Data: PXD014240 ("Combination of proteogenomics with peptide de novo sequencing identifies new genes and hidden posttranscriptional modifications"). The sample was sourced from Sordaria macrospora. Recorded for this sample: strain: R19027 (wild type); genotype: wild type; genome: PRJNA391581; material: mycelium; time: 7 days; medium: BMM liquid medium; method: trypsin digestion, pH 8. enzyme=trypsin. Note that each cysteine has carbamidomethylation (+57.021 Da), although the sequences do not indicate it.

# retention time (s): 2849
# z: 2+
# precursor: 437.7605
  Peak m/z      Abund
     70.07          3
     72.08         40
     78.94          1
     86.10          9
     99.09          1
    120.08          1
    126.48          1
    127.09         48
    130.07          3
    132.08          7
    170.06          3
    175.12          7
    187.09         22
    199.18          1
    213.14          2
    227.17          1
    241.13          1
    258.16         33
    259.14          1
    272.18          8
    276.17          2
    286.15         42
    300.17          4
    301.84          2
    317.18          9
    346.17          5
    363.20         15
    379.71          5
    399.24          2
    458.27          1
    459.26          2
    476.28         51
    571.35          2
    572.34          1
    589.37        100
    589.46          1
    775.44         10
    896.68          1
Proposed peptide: VWILSTR [confident]
Modified residues: none | Chemical formula: C41H67N11O10 | Theoretical neutral mass: 873.5072 Da | Matched intensity: 76% | Cleavages seen: 6 of 6 | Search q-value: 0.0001 | From protein: Uncharacterized protein (SMACR_07351, A0A8S8ZNR5) | Taxon: Sordaria macrospora | Precursor neutral mass: 873.506 Da
Peak identities:
72.08	immonium V
86.10	immonium L/I
175.12	y1
199.18	internal IL-CO
227.17	internal IL
258.16	a2
259.14	y2-NH3
272.18	internal WI-CO
276.17	y2
286.15	b2
300.17	internal WI
346.17	y3-NH3
363.20	y3
379.71	y6-NH3++
399.24	b3
458.27	y4-H2O
459.26	y4-NH3
476.28	y4
571.35	y5-H2O
572.34	y5-NH3
589.37	y5
775.44	y6